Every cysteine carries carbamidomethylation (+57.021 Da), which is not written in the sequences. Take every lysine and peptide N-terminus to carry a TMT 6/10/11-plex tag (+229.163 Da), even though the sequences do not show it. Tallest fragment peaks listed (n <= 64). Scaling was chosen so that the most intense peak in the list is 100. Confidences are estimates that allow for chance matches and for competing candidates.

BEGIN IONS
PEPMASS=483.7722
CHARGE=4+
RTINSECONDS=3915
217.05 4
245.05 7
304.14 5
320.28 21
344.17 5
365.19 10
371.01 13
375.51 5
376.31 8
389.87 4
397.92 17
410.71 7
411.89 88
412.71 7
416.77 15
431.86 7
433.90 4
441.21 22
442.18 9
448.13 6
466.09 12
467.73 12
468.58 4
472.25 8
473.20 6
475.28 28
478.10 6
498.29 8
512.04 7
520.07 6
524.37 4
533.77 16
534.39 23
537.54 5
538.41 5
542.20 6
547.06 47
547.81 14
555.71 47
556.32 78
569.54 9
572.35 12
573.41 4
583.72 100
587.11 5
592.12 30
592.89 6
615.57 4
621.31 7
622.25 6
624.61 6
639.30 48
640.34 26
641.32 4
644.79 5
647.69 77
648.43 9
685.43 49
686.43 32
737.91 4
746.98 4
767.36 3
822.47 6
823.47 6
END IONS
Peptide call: SLAALHPFVQPTHER
Confidence in the match: almost certain
Calculated monoisotopic mass: 1931.0580 Da | Precursor error: +0.9 ppm | Intensity explained: 54% | Backbone bonds with an ion: 9 of 14 | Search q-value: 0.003 | Source protein: Raftlin (RFTN1, Q14699) | Cleavage: one end was not made by the enzyme | Order taken from the database: S1-A4, P7-F8, E14-R15
Fragment annotation: 583.72 b9^2, 411.89 b6^2, 647.69 b10^2, 685.43 b5, 639.30 y5, 555.71 y9^2, 640.34 y5 M+1, 441.21 y3, 320.28 y5^2, 533.77 b8^2, 416.77 y10^3, 371.01 y9^3, 572.35 b4, 442.18 y3 M+1, 621.31 y5-18, 822.47 b6, 542.20 y4, 304.14 y2, 573.41 b4 M+1, 433.90 y7^2, 767.36 y6

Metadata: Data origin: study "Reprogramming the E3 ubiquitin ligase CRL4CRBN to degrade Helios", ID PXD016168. Sample from Homo sapiens. Sample conditions: run type: fraction series; strain: Jurkat; material: cells; health: T-cell acute lymphoblastic leukemia cell line; time: 4 hours; tmt channels: vehicle (DMSO) x3, ALV1 1 µM, ALV2 1 µM; fraction: 1. Digest: trypsin. Peptides were fragmented with CID and the spectra were recorded on Orbitrap Fusion Lumos. Fragment m/z values are accurate only to about 0.5.